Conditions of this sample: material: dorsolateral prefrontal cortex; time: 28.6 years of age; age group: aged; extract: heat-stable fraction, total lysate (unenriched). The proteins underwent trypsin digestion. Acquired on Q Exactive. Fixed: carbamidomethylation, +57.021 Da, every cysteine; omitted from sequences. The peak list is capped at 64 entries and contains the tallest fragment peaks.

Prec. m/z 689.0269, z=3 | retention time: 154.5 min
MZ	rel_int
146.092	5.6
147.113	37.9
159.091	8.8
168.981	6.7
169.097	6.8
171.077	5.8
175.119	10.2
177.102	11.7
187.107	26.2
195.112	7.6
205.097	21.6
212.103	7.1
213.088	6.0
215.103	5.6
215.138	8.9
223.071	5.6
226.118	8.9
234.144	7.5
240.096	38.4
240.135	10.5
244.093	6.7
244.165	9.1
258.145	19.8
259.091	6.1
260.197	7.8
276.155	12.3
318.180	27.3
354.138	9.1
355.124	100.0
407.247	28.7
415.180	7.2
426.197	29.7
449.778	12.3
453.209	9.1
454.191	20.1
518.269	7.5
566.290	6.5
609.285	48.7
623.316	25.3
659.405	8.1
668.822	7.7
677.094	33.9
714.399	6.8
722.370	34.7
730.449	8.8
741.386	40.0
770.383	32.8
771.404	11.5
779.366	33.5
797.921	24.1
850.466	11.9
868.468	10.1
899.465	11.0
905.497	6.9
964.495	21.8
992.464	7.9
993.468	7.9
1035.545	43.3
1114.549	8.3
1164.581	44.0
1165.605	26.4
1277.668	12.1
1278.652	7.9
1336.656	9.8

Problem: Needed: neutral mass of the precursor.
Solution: That works out to 2064.059 Da: (m/z − 1.00728) × 3.

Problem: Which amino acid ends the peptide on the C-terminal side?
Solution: Lysine [K].

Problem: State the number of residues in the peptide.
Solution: Length: 18 residues.

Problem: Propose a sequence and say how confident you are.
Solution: QQDVLGFLEANKIGFEEK 99%

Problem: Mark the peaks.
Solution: {"355.124": "b_3-17", "609.285": "y_5", "1164.581": "y_10", "1035.545": "y_9", "741.386": "y_13(2+)", "240.096": "b_2-17", "147.113": "y_1", "722.370": "y_6", "770.383": "b_7-18", "318.180": "internal LGF", "187.107": "internal DV-28", "623.316": "b_6-18", "797.921": "y_14(2+)", "964.495": "y_8", "205.097": "internal GF", "454.191": "b_4-17", "258.145": "y_2-18", "276.155": "y_2", "1277.668": "y_11", "850.466": "y_7", "177.102": "internal GF-28", "354.138": "b_3-18", "453.209": "b_4-18", "518.269": "y_9(2+)", "244.093": "internal QD", "566.290": "b_5-18", "259.091": "internal EE", "215.103": "internal DV"}

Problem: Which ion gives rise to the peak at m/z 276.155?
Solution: m/z 276.155 is labelled y_2, which refers to the last 2 residues (EK), charge 1+.

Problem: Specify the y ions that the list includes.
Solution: y1, y2, y5, y6, y7, y8, y9, y10, y11, y13 and y14.

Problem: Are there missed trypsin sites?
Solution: 1 left uncut: after K12.